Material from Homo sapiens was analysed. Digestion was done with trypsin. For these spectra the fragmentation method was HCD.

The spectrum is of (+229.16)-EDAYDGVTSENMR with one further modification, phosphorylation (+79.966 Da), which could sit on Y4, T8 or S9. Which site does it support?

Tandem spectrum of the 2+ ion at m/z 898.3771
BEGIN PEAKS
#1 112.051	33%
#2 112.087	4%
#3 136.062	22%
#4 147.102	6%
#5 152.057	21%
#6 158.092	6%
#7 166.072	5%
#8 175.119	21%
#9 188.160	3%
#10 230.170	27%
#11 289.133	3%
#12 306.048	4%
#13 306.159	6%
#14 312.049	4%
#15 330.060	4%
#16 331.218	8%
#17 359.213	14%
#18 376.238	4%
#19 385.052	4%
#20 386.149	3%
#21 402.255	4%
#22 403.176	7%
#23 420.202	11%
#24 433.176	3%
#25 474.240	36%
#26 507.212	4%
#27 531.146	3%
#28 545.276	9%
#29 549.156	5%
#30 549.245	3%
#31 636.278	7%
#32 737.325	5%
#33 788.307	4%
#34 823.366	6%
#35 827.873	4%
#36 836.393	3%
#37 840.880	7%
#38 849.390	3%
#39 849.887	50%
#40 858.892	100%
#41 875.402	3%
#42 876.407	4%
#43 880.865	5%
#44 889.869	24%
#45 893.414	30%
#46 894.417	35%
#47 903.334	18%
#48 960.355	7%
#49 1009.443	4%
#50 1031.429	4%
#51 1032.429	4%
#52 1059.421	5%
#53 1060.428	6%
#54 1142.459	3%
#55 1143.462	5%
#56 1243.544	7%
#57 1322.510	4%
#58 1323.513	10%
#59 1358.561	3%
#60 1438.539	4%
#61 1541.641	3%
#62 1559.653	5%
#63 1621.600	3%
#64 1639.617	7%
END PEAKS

It is Y4, and not T8, that fits y8 at 893.414, b5 at 903.334 and b6 at 960.355. y5 at 636.278, y8 at 893.414 and b5 at 903.334: consistent with Y4, not with S9. The modified site is Y4, giving (+229.16)-EDAY(+79.97)DGVTSENMR.

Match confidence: 0.99
Matched peaks: imm(R-17) 112.087, y1-17 158.092, y1 175.119, cleaved tag 230.170, y2-17 289.133, y2 306.159, a1 331.218, b1 359.213, y3-17 403.176, y3 420.202, b2 474.240, b3 545.276, y4 549.245, y5 636.278, y6 737.325, b4 788.307, y7 836.393, precursor-98^2 849.390, y8-18 875.402, y8 893.414, b5 903.334, b6 960.355, a7 1031.429, a7 isotope 1032.429, b7 1059.421, b7 isotope 1060.428, b8-18 1142.459, y11 1322.510